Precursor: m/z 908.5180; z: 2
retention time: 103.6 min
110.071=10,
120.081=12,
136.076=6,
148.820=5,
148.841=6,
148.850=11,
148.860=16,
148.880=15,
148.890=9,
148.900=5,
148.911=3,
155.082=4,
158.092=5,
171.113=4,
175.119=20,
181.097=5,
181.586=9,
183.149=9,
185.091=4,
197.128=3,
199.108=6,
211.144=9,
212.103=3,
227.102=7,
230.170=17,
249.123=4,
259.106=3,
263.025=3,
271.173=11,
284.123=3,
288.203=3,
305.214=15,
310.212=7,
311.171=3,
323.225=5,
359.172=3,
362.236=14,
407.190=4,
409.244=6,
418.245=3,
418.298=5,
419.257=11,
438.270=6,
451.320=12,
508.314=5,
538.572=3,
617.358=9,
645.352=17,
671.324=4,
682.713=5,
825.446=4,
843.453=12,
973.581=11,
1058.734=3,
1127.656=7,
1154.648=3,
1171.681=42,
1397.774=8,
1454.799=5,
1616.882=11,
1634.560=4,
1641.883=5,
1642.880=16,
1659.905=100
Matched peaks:
m/z 175.119: y1
m/z 288.203: y2
m/z 973.581: y8
m/z 1171.681: y10
m/z 1397.774: y12
m/z 1454.799: y13
m/z 362.236: b1
m/z 419.257: b2
m/z 645.352: b4
m/z 843.453: b6
m/z 158.092: y1-NH3
m/z 271.173: y2-NH3
m/z 418.245: y3-NH3
m/z 1154.648: y10-NH3
m/z 825.446: b6-H2O
m/z 617.358: a4
m/z 284.123: int. GPE
m/z 310.212: int. PLV
m/z 409.244: int. PTPL
m/z 438.270: int. PLVQ
m/z 508.314: int. PTPLV
m/z 120.081: immonium F
m/z 305.214: tag ion
Likeliest peptide: [TMTpro]-GGPEPTPLVQTFLR 0.90
Modifications: a TMTpro tag on the N-terminus | Monoisotopic mass: 1815.0215 Da | Precursor mass error: -0.0 ppm | Explained intensity: 39% | Backbone bonds with an ion: 6 of 13 | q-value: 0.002 | From protein: Vitamin K-dependent gamma-carboxylase (Ggcx, Q9QYC7) | Residues: 648-661 | Taxon: Mus musculus | Residues the ladder does not order: P3-E4, P5-T6, P7-F12

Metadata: The material is from Mus musculus. Conditions of this sample: material: chondrocytes; extract: total protein (unenriched); fraction: 08. The peptides result from digestion with trypsin. What were the spectra measured on? Orbitrap Fusion Lumos.